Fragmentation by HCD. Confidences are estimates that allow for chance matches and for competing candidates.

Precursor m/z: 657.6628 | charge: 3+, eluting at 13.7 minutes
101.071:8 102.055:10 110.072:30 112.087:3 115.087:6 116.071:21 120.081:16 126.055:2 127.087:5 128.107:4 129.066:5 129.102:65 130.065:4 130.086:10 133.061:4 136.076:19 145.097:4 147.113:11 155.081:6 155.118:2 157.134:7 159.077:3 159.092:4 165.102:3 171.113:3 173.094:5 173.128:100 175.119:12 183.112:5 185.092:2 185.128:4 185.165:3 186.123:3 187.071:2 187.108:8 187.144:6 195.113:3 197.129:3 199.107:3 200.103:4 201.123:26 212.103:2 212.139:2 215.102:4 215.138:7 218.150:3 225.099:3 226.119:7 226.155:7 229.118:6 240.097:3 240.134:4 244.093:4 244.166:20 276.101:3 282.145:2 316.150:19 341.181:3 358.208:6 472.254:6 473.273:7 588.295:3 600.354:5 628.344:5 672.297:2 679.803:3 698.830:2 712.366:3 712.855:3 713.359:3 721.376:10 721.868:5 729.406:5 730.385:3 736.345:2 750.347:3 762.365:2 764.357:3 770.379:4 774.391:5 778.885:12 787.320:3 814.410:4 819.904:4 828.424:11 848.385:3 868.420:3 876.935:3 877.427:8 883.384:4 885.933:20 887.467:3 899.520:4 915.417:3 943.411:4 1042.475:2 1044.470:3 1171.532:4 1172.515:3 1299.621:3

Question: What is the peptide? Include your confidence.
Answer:
1) SLDVDADRDGVVEKNNPK: confident

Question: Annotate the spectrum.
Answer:
m/z 147.113: y1
m/z 244.166: y2
m/z 358.208: y3
m/z 472.254: y4
m/z 600.354: y5
m/z 628.344: y11(2+)
m/z 721.376: y13(2+)
m/z 778.885: y14(2+)
m/z 828.424: y15(2+)
m/z 885.933: y16(2+)
m/z 201.123: b2
m/z 316.150: b3
m/z 1044.470: b10
m/z 129.102: y1-18
m/z 130.086: y1-17
m/z 226.155: y2-18
m/z 341.181: y3-17
m/z 712.366: y6-17
m/z 712.855: y13-17(2+)
m/z 770.379: y14-17(2+)
m/z 819.904: y15-17(2+)
m/z 876.935: y16-18(2+)
m/z 877.427: y16-17(2+)
m/z 183.112: b2-18
m/z 173.128: a2
m/z 159.077: int DA-28
m/z 187.071: int DA
m/z 187.108: int DV-28
m/z 212.103: int NP
m/z 215.102: int DV
m/z 229.118: int LD
m/z 102.055: immonium E
m/z 112.087: immonium R-17
m/z 713.359: y13-17(2+) iso1